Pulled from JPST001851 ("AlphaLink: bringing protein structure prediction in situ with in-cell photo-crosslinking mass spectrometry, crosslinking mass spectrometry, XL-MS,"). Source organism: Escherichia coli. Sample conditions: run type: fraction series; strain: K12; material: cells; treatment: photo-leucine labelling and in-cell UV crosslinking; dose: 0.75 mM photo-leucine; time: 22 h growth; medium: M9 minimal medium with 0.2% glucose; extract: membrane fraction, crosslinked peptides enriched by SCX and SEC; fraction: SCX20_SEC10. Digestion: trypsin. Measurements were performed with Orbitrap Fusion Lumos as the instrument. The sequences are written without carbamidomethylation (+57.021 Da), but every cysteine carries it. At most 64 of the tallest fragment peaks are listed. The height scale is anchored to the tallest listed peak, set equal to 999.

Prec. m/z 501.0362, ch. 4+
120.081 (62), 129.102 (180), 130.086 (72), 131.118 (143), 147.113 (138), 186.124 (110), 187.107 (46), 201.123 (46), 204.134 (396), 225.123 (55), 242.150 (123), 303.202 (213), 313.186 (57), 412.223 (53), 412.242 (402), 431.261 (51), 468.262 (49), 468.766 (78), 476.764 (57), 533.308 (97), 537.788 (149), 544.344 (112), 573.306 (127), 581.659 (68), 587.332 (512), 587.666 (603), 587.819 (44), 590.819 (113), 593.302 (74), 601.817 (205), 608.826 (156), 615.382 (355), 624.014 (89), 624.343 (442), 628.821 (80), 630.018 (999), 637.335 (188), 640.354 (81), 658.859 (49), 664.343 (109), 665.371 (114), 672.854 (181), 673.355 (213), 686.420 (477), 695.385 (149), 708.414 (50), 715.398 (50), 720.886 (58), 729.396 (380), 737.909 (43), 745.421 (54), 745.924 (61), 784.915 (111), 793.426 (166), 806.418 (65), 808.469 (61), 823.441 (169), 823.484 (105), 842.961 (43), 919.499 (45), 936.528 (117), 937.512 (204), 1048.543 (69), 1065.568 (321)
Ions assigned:
* 147.113 = y1
* 204.134 = y2
* 303.202 = y3
* 431.261 = y4
* 544.344 = y5
* 615.382 = y6
* 686.420 = y7
* 823.484 = y8
* 412.242 = y8²⁺
* 476.764 = y9²⁺
* 533.308 = y10²⁺
* 590.819 = y11²⁺
* 640.354 = y12²⁺
* 745.421 = y14²⁺
* 587.332 = y16³⁺
* 630.018 = y17³⁺
* 242.150 = b2
* 936.528 = b8
* 468.766 = b8²⁺
* 729.396 = b13²⁺
* 129.102 = y1-H2O
* 130.086 = y1-NH3
* 186.124 = y2-H2O
* 187.107 = y2-NH3
* 225.123 = b2-NH3
* 919.499 = b8-NH3
* 720.886 = b13-NH3²⁺
* 313.186 = int. ALQ
* 587.666 = y16³⁺ iso1
* 745.924 = y14²⁺ iso1
Putative IDs:
#1 IQNRPLVDLEHAALQVGK - near certain
Precursor mass error: -0.5 ppm
Matched intensity: 60%
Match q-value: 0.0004
From protein: Sensor histidine kinase EnvZ (envZ, P0AEJ4)
Observed mass: 2000.116 Da